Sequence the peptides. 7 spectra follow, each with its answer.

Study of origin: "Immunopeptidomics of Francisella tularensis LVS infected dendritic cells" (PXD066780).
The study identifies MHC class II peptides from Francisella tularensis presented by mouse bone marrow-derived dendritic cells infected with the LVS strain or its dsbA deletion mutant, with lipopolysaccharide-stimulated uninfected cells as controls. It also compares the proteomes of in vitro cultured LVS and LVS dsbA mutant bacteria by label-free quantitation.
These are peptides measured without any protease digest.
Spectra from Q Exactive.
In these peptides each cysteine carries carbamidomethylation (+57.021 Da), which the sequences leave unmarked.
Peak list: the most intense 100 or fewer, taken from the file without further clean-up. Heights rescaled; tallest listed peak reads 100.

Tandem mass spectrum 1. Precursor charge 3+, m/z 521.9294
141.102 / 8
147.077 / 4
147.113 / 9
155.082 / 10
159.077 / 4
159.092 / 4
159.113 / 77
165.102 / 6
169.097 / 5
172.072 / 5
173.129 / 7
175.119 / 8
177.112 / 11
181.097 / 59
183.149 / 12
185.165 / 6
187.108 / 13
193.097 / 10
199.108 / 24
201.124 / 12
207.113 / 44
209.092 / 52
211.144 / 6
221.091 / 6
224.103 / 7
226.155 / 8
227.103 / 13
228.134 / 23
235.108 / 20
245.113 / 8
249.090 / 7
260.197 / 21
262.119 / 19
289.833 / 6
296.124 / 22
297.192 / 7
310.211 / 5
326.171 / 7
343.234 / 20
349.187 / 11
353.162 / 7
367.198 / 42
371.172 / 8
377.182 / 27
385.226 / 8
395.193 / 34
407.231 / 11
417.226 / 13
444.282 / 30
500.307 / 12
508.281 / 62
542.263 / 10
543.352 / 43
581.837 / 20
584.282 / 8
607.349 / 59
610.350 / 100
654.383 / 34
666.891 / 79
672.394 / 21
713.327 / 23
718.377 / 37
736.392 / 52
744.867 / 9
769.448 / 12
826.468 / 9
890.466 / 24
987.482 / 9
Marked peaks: 147.113 y1, 199.108 a2, 209.092 b2-H2O, 227.103 b2, 260.197 y2, 296.124 b3-H2O, 326.171 internal PEV, 343.234 y3-CH4SO, 385.226 y7-CH4SO²⁺, 395.193 b4-H2O, 407.231 y3, 417.226 y7²⁺, 444.282 y4-CH4SO, 508.281 y4, 542.263 b5-H2O, 543.352 y5-CH4SO, 607.349 y5, 672.394 y6-CH4SO, 713.327 b7-H2O, 718.377 y6-H2O, 736.392 y6, 769.448 y7-CH4SO, 826.468 y8-CH4SO, 890.466 y8, 987.482 y9-NH3
Top candidate: EPSVFNGPEVTM(+15.99)LK
Est. probability: 99%
Other possibilities: none close
Modified residues: oxidation on M12

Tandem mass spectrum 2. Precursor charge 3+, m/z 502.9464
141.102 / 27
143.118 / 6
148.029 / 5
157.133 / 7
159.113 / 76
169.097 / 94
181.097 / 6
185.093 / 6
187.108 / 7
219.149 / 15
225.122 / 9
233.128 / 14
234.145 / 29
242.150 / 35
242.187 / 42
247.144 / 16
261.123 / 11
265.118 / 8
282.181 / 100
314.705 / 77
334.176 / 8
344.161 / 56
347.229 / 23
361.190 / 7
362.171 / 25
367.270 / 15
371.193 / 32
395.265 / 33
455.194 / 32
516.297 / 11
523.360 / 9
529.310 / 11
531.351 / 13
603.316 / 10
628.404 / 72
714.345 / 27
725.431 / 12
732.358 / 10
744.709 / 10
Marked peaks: 225.122 b2-NH3, 234.145 y2, 242.150 b2, 282.181 internal PAI, 314.705 y6²⁺, 344.161 internal PYT-H2O, 347.229 y3, 362.171 internal PYT, 371.193 b3, 395.265 internal PAIL, 523.360 internal PAILK, 531.351 y5, 628.404 y6, 714.345 b6-H2O, 732.358 b6
Top candidate: IQEPYTFPAILKS
Est. probability: 99%
Other possibilities: none close
Modified residues: none

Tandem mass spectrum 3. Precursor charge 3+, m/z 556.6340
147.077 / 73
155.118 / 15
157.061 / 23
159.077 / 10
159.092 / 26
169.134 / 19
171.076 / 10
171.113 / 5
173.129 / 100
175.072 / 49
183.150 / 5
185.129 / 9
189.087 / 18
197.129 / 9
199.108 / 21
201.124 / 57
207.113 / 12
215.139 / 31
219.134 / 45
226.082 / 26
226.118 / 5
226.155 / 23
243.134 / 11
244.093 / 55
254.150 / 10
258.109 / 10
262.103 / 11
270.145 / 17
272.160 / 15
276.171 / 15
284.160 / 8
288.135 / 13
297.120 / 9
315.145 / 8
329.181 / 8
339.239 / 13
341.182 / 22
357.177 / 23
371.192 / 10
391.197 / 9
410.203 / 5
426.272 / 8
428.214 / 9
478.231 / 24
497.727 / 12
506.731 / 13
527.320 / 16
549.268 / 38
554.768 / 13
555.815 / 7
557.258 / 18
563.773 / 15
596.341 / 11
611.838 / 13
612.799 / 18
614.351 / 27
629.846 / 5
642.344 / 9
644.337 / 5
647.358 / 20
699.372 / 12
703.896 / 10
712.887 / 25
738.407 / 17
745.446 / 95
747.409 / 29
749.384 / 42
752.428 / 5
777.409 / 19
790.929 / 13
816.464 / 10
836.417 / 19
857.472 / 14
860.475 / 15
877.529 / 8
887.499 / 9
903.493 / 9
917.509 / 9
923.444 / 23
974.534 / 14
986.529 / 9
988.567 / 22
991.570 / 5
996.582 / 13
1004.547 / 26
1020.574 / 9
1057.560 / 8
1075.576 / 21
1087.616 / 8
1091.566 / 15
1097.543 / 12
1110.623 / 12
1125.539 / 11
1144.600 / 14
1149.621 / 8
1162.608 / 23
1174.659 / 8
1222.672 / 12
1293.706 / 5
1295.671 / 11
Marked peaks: 147.077 a2, 157.061 b2-H2O, 175.072 b2, 201.124 y2-H2O, 219.134 y2, 244.093 b3-H2O, 254.150 internal SIA-H2O, 262.103 b3, 272.160 internal SIA, 339.239 internal PKI, 341.182 internal KDP, 357.177 b4-H2O, 391.197 internal FKD, 426.272 internal PKIS, 428.214 b5-H2O, 478.231 internal SFKD, 527.320 internal PKIST, 611.838 y11²⁺, 614.351 internal PKISTS, 647.358 y12²⁺, 703.896 y13²⁺, 738.407 y14-H2O²⁺, 745.446 y7, 747.409 y14²⁺, 790.929 y15²⁺, 860.475 y8, 923.444 b9, 988.567 y9, 1222.672 y11, 1293.706 y12
Top candidate: SSSIASFKDPKISTSL
Est. probability: 99%
Other possibilities: none close
Modified residues: none

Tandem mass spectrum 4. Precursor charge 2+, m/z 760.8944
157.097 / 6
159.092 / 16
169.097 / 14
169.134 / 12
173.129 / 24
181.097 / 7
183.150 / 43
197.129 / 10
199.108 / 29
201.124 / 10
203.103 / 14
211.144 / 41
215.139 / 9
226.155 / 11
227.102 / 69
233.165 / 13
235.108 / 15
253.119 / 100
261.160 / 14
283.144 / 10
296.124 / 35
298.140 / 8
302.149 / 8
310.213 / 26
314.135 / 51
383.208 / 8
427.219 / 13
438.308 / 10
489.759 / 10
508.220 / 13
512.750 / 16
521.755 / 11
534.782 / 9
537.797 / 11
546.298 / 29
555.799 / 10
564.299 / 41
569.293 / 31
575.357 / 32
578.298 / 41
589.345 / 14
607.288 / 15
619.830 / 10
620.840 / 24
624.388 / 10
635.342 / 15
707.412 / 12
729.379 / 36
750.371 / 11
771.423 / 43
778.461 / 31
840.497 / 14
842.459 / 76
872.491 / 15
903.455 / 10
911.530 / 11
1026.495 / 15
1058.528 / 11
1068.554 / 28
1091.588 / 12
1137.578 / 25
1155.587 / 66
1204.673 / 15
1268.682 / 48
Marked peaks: 159.092 imm. W, 169.097 internal AP, 169.134 internal PV-CO, 173.129 internal SI-CO, 183.150 a2, 197.129 internal PV, 199.108 internal PE-CO, 201.124 internal SI, 211.144 b2, 227.102 internal PE, 233.165 internal IF-CO, 235.108 y2-H2O, 253.119 y2, 261.160 internal IF, 296.124 internal PES-H2O, 298.140 internal APE, 310.213 b3, 314.135 internal PES, 427.219 internal PESI, 438.308 b4, 534.782 b9²⁺, 569.293 b10-H2O²⁺, 578.298 b10²⁺, 624.388 b5, 729.379 internal PVKWM(+15.99)A, 750.371 y7, 771.423 b6, 778.461 b7-CH4SO, 842.459 b7, 1068.554 b9, 1091.588 b10-CH4SO, 1137.578 b10-H2O, 1155.587 b10, 1204.673 b11-CH4SO, 1268.682 b11
Top candidate: LPVKWM(+15.99)APESIFS
Est. probability: 99%
Other possibilities: none close
Modified residues: oxidation on M6

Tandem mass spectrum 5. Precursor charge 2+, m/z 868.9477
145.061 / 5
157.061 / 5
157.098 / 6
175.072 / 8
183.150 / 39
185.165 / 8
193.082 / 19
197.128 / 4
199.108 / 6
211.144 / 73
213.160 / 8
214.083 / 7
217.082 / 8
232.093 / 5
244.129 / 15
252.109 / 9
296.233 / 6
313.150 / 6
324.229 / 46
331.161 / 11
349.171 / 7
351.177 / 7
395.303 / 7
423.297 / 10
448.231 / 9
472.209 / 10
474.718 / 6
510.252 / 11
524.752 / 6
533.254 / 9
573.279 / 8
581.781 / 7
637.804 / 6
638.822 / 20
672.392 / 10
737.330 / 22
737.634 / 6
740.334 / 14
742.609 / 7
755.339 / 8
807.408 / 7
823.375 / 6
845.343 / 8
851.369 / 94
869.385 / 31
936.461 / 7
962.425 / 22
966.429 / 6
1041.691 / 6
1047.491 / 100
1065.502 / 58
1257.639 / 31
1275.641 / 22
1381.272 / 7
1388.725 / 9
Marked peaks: 145.061 internal GS, 157.098 internal VG, 175.072 y2-H2O, 183.150 internal PL-CO, 185.165 internal IV-CO, 193.082 y2, 197.128 internal PV, 199.108 a2, 211.144 internal PL, 213.160 internal IV, 232.093 y3-H2O, 244.129 internal VGS, 252.109 internal HN, 324.229 internal PLI, 331.161 y4-H2O, 349.171 y4, 351.177 internal VHN, 423.297 internal VPLI, 448.231 internal VHNP, 474.718 b8-H2O²⁺, 533.254 b9²⁺, 581.781 b10²⁺, 672.392 y7, 737.330 b6-H2O, 740.334 internal PYEVHN, 755.339 b6, 851.369 b7-H2O, 966.429 b8, 1047.491 b9-H2O, 1065.502 b9, 1257.639 b11-H2O, 1275.641 b11, 1388.725 b12
Top candidate: EPYEVHNPVPLIVGSS
Est. probability: 90%
Other possibilities: none close
Modified residues: none

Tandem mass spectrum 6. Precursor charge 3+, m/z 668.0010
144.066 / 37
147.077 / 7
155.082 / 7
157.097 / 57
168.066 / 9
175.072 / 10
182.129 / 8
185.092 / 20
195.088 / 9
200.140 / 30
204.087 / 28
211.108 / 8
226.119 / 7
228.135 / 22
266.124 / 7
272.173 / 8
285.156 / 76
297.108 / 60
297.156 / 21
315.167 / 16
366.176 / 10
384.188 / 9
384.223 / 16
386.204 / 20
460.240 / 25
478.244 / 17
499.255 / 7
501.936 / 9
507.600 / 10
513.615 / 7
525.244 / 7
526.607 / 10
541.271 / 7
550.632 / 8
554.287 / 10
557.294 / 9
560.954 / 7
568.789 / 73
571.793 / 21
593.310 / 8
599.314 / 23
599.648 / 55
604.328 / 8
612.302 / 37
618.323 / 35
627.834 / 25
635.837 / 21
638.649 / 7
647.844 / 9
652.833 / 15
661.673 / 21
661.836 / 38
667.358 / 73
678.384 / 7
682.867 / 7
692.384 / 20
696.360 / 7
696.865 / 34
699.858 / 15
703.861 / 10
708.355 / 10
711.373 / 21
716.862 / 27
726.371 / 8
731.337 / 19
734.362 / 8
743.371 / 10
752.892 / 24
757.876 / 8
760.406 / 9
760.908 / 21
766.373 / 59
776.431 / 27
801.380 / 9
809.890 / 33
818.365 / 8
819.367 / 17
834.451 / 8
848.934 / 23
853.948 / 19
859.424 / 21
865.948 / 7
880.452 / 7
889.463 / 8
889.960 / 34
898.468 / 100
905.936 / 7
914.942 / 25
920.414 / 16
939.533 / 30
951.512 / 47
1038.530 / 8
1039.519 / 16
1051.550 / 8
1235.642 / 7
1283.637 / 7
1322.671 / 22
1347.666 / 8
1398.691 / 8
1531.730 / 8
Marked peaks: 157.097 b2, 285.156 b3, 297.108 y2, 297.156 internal QVS-H2O, 315.167 internal QVS, 384.223 b4, 386.204 internal TGQV, 499.255 internal PSGEK, 711.373 b14²⁺, 766.373 y14²⁺, 801.380 y15-NH3²⁺, 809.890 y15²⁺, 819.367 y7, 859.424 y16²⁺, 914.942 y17-NH3²⁺, 920.414 y8, 1347.666 y12, 1531.730 y14
Top candidate: GVQVSPSGEKITHTGQVYD
Est. probability: 99%
Other possibilities: none close
Modified residues: none

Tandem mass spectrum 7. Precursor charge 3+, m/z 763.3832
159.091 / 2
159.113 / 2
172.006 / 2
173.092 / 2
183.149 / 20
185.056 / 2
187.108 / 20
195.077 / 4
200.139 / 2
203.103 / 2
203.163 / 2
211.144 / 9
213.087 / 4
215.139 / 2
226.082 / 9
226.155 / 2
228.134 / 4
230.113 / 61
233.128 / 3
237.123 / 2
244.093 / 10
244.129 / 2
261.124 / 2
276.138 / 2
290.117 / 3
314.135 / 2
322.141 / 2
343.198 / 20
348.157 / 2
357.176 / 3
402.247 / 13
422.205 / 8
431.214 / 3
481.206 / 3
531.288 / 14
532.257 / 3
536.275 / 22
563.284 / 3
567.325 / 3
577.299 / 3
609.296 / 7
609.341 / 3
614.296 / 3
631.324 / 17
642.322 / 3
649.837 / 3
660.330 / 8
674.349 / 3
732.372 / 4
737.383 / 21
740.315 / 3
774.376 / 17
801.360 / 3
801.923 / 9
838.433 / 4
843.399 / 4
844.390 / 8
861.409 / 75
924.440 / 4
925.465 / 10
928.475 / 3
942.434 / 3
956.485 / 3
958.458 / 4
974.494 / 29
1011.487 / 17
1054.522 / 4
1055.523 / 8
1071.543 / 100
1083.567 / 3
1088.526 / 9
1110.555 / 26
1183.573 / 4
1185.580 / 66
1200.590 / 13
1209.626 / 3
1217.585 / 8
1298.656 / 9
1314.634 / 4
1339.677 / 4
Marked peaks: 183.149 internal PL-CO, 211.144 internal PL, 226.082 internal NE-H2O, 228.134 y2-H2O, 244.093 internal NE, 276.138 internal M(+15.99)K, 290.117 b3, 357.176 internal ELN, 402.247 y3, 422.205 b8-H2O²⁺, 431.214 b8²⁺, 531.288 y4, 532.257 b5, 536.275 y9²⁺, 567.325 b6-CH4SO, 609.296 b11²⁺, 614.296 b6-NH3, 631.324 b6, 642.322 y5-H2O, 660.330 y5, 732.372 b7, 774.376 y6, 843.399 b8-H2O, 844.390 b8-NH3, 861.409 b8, 956.485 b9-H2O, 974.494 b9, 1054.522 y9-NH3, 1071.543 y9, 1200.590 y10, 1217.585 b11, 1314.634 b12
Top candidate: AAM(+15.99)KNVTELNEPLSNEERNL
Est. probability: 90%
Other possibilities: none close
Modified residues: oxidation on M3